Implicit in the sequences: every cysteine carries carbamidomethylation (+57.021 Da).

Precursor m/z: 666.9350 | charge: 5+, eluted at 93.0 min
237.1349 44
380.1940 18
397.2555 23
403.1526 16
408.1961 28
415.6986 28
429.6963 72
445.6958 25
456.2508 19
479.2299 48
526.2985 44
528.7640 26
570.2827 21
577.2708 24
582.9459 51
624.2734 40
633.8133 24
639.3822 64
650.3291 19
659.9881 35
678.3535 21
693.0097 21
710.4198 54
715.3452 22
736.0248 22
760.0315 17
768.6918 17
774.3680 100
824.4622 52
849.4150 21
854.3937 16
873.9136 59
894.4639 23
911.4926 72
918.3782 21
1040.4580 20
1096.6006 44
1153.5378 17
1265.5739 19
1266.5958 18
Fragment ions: 397.2555 -> y3; 526.2985 -> y4; 639.3822 -> y5; 710.4198 -> y6; 824.4622 -> y7; 911.4926 -> y8; 456.2508 -> y8 2+; 408.1961 -> b4; 624.2734 -> b6; 429.6963 -> b8 2+; 479.2299 -> b9 2+; 528.7640 -> b10 2+; 659.9881 -> b19 3+; 693.0097 -> b20 3+; 736.0248 -> b21 3+; 774.3680 -> b22 3+; 894.4639 -> y8-NH3; 570.2827 -> b11-H2O 2+; 237.1349 -> internal-VH; 380.1940 -> internal-IEH
Rank 1: (carb)-GAVHSEPHVVTVNGQHLGDVEDVSNAIEHLK (0.75)
Neutral mass: 3329.639 Da

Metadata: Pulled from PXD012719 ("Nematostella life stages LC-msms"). The origin of the sample is Nematostella vectensis. Proteolysis: trypsin. The mass spectrometer used was Q Exactive, with HCD as the fragmentation method.